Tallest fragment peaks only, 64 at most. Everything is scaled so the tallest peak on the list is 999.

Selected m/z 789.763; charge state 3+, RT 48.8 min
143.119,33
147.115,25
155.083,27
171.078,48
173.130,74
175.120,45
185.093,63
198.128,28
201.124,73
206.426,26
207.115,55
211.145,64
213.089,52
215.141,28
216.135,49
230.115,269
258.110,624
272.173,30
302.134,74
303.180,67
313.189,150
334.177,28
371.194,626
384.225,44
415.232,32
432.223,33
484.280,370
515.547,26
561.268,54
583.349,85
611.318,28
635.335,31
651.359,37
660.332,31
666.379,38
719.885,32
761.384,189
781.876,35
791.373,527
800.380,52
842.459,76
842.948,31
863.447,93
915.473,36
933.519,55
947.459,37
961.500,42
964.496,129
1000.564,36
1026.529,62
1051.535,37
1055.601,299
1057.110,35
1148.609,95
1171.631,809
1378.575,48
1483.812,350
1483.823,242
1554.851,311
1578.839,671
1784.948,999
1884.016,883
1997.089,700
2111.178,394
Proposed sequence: [Carbamidomethyl]-AELLVTEAPSKPITVTVEEQR (likely, 75%); else something unlisted (unlikely, 25%)
Identified fragments:
* 173.13 = int. VT-CO
* 175.12 = y(1)
* 185.09 = int. PS
* 201.12 = int. VT
* 211.15 = int. PI
* 215.14 = int. IT
* 216.14 = int. SK
* 230.12 = a(2)
* 258.11 = b(2)
* 302.13 = int. TEA
* 303.18 = y(2)
* 313.19 = int. PSK
* 371.19 = b(3)
* 384.23 = int. APSK
* 432.22 = y(3)
* 484.28 = b(4)
* 561.27 = y(4)
* 583.35 = b(5)
* 660.33 = y(5)
* 666.38 = b(6)-H2O
* 761.38 = y(6)
* 842.46 = y(15) 2+
* 933.52 = y(17)-H2O 2+
* 961.50 = y(8)
* 1055.60 = y(19) 2+
* 1171.63 = y(10)
* 1483.81 = y(13)
* 1554.85 = y(14)
* 1784.95 = y(16)
* 1884.02 = y(17)
* 1997.09 = y(18)

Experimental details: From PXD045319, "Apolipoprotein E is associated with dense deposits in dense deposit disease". The sample was obtained from Homo sapiens. Sample conditions: material: laser-microdissected glomeruli (FFPE kidney biopsy); clinical group: dense deposit disease. The sample was digested using trypsin.